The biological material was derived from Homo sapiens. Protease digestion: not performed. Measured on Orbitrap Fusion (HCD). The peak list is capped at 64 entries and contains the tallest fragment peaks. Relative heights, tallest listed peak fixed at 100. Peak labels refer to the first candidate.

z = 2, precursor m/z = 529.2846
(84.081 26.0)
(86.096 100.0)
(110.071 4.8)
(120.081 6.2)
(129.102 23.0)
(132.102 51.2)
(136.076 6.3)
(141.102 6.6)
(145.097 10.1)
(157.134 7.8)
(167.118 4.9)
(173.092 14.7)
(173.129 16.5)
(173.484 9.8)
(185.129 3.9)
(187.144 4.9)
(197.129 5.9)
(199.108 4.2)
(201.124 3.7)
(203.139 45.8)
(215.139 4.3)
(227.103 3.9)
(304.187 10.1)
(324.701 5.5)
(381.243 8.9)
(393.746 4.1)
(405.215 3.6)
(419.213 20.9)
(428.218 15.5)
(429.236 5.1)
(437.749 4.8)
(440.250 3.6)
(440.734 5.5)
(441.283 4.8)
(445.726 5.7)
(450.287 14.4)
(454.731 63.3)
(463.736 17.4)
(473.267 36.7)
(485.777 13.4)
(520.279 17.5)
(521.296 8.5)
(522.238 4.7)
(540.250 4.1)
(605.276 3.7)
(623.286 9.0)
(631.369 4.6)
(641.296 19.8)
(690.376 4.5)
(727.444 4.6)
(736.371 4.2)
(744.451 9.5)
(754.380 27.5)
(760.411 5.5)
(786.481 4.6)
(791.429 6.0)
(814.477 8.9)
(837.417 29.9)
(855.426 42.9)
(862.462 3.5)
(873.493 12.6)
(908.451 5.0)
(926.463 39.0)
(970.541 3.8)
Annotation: y1 +L = 132.10, y2 +A = 203.14, y3 +T = 304.19, b4 = 540.25, b5 +T = 641.30, b6 +L = 754.38, b7 +T = 855.43, b7++ = 428.22, b8 +A = 926.46, b8++ = 463.74, y2-H2O = 185.13, b4-H2O = 522.24, b5-H2O = 623.29, b6-H2O = 736.37, b7-CH4SO = 791.43, b7-H2O = 837.42, b7-H2O++ = 419.21, b8-CH4SO = 862.46, b8-H2O = 908.45, b8-H2O++ = 454.73, prec-H2O++ = 520.28, int. TA-CO = 145.10, int. TA = 173.09, int. TL-CO = 187.14, int. TL-H2O = 197.13, int. TL = 215.14, immonium K-NH3 = 84.08, immonium L/I = 86.10, immonium Y = 136.08
Top hit: KM[Oxidation]YTTLTAL (confidence 0.99)
PTMs: oxidation on M2
Elemental formula: C47H80N10O15S
Theoretical neutral mass: 1056.5525 Da
Precursor mass error: +2.0 ppm
Explained intensity: 69%
Taxon: Homo sapiens